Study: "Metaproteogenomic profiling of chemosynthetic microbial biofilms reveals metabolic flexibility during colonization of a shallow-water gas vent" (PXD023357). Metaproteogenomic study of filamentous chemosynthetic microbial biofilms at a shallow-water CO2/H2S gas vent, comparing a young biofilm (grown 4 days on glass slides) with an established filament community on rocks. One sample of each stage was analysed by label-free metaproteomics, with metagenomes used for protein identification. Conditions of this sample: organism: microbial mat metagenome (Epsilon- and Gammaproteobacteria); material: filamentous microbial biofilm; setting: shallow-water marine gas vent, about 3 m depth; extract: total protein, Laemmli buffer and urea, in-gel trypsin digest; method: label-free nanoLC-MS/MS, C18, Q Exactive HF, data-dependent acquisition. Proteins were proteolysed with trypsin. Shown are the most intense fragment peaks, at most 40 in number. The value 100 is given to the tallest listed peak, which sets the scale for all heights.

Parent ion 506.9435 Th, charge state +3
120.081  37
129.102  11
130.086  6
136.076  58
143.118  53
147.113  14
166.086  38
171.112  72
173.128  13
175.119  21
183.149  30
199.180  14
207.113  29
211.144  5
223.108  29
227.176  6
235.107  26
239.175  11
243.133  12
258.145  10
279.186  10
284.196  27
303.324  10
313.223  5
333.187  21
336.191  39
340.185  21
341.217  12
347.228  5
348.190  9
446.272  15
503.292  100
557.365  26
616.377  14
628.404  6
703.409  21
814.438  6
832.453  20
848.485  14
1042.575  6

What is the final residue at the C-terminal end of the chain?
R = arginine.

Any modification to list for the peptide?
No modification to report.

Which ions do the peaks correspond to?
175.119 y1 | 333.187 y3 | 446.272 y4 | 503.292 y5 | 616.377 y6 | 703.409 y7 | 832.453 y8 | 235.107 b2 | 348.190 b3 | 814.438 y8-H2O | 207.113 a2 | 258.145 SLG internal | 284.196 LGL internal | 340.185 LEP internal | 136.076 imm. Y

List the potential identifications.
AYLEPIESLGLSAR (almost certain)

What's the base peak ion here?
m/z 503.292 represents y5, namely the last 5 residues (GLSAR), charge 1+.